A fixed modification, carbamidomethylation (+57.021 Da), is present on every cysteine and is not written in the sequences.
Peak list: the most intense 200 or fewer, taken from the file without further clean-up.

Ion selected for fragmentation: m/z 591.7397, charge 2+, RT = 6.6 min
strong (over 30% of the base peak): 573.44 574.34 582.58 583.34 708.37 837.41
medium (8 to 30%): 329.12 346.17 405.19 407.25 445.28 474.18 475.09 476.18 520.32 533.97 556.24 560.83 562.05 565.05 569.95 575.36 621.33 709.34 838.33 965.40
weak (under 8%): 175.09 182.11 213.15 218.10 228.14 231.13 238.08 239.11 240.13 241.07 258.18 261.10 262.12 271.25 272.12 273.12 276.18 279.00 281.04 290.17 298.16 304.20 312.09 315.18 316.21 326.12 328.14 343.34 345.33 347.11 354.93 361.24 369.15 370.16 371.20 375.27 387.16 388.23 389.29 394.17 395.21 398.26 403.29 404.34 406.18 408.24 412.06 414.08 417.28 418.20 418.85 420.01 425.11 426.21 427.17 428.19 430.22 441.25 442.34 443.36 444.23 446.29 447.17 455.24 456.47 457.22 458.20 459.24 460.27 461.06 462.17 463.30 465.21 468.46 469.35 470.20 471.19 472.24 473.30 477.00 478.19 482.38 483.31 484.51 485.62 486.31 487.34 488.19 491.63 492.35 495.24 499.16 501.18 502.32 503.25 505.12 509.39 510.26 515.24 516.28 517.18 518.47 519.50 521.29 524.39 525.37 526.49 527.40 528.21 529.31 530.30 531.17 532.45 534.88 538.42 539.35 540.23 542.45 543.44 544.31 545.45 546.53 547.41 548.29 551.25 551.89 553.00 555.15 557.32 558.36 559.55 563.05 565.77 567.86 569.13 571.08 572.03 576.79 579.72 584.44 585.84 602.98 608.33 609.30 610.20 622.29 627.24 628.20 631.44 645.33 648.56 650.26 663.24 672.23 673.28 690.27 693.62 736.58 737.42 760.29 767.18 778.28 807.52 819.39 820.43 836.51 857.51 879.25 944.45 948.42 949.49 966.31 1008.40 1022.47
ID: CGQESTDTER
Assignment confidence: almost certain, 99%
Modifications: only the fixed ones; Precursor error: +2.5 ppm; Matched intensity: 35%; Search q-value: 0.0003; From protein: Mannan-binding lectin serine protease 2 (MASP2, O00187); Species: Homo sapiens; Precursor neutral mass: 1181.465 Da; Specificity: one end was not made by the enzyme; Order not shown by the fragments: none
Explained peaks:
precursor-H2O 2+ 582.58
y(6) 708.37
y(7) 837.41
y(5) 621.33
b(4) 475.09
b(3) 346.17
y(3) 405.19
y(4) 520.32
y(8) 965.40
y(6) 13C 709.34
y(7) 13C 838.33
b(4) 13C 476.18
b(3)-NH3 329.12
y(7)-H2O 819.39
b(2) 218.10
b(7) 778.28
b(4)-NH3 458.20
b(3)-H2O 328.14
y(4)-H2O 502.32
y(8) 13C 966.31
y(2) 304.20
y(4) 13C 521.29
b(4)-H2O 457.22
y(5) 13C 622.29
y(1) 175.09
y(9) 1022.47
b(7)-H2O 760.29
b(6) 663.24
b(9) 1008.40
y(3) 13C 406.18
y(7)-H2O 13C 820.43

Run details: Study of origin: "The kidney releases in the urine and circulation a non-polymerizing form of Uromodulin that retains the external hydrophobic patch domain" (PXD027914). The sample comes from Homo sapiens. Experimental condition: method: Orbitrap Fusion Lumos, chymotrypsin digest, CID. Proteolysis was carried out with chymotrypsin. For these spectra the fragmentation method was CID. Fragments were measured at unit resolution, so match them within 0.5 m/z.